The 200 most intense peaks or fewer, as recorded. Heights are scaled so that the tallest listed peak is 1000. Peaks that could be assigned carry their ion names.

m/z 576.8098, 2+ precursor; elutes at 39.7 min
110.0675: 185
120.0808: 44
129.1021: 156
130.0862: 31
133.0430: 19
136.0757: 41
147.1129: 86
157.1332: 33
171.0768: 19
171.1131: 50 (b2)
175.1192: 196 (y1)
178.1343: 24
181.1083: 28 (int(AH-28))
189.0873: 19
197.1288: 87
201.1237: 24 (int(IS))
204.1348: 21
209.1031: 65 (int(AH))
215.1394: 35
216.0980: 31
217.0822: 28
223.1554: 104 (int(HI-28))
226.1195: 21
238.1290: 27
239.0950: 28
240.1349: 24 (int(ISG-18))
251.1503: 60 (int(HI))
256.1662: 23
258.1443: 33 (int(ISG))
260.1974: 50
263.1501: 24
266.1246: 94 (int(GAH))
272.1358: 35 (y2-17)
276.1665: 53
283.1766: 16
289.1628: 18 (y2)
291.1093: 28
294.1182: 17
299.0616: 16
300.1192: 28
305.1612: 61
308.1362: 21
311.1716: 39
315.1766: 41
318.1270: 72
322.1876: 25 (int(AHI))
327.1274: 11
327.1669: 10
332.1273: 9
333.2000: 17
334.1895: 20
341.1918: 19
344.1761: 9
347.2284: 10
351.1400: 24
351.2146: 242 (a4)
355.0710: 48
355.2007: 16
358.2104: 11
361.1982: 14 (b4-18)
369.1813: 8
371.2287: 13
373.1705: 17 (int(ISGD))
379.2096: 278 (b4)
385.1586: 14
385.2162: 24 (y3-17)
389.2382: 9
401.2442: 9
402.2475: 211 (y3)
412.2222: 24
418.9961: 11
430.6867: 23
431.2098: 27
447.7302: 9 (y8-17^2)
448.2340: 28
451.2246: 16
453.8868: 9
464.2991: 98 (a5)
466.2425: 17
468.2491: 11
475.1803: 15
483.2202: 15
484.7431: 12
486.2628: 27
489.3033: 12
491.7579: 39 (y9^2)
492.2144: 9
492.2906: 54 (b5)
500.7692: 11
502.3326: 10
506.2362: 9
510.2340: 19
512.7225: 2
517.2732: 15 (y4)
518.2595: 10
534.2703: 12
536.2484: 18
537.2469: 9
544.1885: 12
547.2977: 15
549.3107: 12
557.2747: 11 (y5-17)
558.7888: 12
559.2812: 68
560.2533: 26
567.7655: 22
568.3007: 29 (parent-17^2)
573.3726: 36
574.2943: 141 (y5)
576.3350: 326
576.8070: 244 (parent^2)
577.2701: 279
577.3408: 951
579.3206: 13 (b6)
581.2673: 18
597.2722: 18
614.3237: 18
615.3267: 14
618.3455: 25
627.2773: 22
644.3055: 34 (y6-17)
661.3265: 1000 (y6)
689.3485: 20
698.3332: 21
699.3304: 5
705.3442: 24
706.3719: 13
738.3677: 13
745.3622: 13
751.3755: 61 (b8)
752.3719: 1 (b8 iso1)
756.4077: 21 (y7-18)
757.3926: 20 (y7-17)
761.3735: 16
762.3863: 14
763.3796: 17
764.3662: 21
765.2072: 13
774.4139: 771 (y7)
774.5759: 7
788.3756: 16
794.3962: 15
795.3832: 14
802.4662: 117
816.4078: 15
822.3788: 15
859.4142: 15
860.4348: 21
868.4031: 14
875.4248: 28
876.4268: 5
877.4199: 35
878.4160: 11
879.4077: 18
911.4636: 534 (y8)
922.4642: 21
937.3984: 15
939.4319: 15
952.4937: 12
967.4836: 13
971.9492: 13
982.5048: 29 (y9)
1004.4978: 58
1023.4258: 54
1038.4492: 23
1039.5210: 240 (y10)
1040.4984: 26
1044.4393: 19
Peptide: IGAHISGDINR, 0.99
Mods: none | Mass error: +0.3 ppm | Backbone bonds with an ion: 10 of 10 | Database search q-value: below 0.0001 | Neutral mass: 1151.605 Da | Residues whose order the peaks leave open: none

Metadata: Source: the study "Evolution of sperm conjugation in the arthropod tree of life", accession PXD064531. Conditions of this sample: organism: Cuerna striata; material: spermatostyles (pooled from several males); extract: SDS-PAGE gel slice, in-gel tryptic digest; fraction: gel slice 3. enzyme=trypsin. Data were collected on Orbitrap Fusion Lumos.